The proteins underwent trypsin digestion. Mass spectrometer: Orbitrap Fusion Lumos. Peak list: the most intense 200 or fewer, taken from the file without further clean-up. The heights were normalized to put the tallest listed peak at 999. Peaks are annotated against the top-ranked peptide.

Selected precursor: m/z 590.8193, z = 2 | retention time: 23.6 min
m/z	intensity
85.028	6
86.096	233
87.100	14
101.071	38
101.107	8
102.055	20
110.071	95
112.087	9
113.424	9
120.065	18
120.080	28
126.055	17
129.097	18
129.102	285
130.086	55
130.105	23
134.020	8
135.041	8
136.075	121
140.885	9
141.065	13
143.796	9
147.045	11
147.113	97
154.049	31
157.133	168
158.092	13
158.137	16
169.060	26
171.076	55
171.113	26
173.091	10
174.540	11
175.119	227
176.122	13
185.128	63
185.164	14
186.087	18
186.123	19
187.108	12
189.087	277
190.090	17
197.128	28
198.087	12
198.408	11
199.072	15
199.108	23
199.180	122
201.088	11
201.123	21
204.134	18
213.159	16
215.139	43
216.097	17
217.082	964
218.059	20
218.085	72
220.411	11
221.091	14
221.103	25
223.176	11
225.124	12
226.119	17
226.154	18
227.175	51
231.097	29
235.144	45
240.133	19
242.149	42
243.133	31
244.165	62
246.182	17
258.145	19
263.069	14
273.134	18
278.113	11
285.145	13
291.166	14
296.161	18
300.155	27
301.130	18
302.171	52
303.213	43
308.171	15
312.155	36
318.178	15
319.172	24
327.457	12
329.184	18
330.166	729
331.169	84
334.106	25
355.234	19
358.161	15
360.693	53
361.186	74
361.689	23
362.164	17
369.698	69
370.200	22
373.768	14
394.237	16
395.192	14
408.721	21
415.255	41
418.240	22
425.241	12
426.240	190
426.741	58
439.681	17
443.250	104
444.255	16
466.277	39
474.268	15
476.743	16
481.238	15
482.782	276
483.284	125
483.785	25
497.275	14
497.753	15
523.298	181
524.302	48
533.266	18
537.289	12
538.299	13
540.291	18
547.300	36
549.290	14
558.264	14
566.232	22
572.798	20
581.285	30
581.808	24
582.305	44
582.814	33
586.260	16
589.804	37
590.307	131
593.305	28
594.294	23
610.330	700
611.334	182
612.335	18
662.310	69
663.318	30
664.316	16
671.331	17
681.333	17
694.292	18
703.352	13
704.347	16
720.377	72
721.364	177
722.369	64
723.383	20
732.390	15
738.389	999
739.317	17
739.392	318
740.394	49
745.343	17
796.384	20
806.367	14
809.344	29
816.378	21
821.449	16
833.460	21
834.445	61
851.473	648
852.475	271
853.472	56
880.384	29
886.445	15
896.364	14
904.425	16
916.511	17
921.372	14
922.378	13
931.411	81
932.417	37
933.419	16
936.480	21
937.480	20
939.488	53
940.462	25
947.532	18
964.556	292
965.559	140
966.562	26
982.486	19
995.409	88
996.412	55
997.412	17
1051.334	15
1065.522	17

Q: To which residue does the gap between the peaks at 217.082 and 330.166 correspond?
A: Here the gap is 113.084, a match for leucine or isoleucine (L/I) with its residue mass of 113.084.

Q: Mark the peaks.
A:
mz,ion
738.389,y6+
217.082,b2+
330.166,b3+
610.330,y5+
851.473,y7+
739.392,y6+ M+1
964.556,y8+
189.087,a2+
482.782,y8++
852.475,y7+ M+1
86.096,imm(L/I)
175.119,y1+
426.240,y7++
611.334,y5+ M+1
523.298,y4+
721.364,y6-NH3+
965.559,y8+ M+1
483.284,y8++ M+1
199.180,int. LL-CO
136.075,imm(Y)
443.250,b4+
331.169,b3+ M+1
361.186,y6-NH3++
218.085,b2+ M+1
720.377,y6-H2O+
369.698,y6++
722.369,y6-NH3+ M+1
834.445,y7-NH3+
426.741,y7++ M+1
853.472,y7+ M+2
360.693,y6-H2O++
302.171,a3+
227.175,int. LL
740.394,y6+ M+2
524.302,y4+ M+1
582.305,prec-NH3++
303.213,y2+
242.149,int. LQ
415.255,a4+
466.277,y3+
101.071,imm(Q)
547.300,y9++
312.155,b3-H2O+
593.305,y5-NH3+
966.562,y8+ M+2
483.785,y8++ M+2
361.689,y6-NH3++ M+1
370.200,y6++ M+1
833.460,y7-H2O+
102.055,imm(E)
355.234,int. LLQ
947.532,y8-NH3+
329.184,int. LQS
612.335,y5+ M+2
190.090,a2+ M+1
216.097,int. QS
444.255,b4+ M+1
474.268,y8-NH3++
199.072,b2-H2O+
87.100,imm(L/I) M+1
221.091,int. GY
176.122,y1+ M+1
538.299,y9-H2O++
158.092,y1-NH3+
425.241,b4-H2O+
198.087,int. QS-H2O
112.087,imm(R-NH3)
101.107,imm(K)

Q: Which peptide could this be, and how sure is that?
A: SELLQSGYKR - confident
Likely interfering peptide: IEDVKFEGNK (2+, m/z 589.81): y1+ 147.113, b2+ 243.133, y3+ 318.178, b3+ 358.161, b6+ 732.390, y7+ 821.449, y8+ 936.480, y9+ 1065.522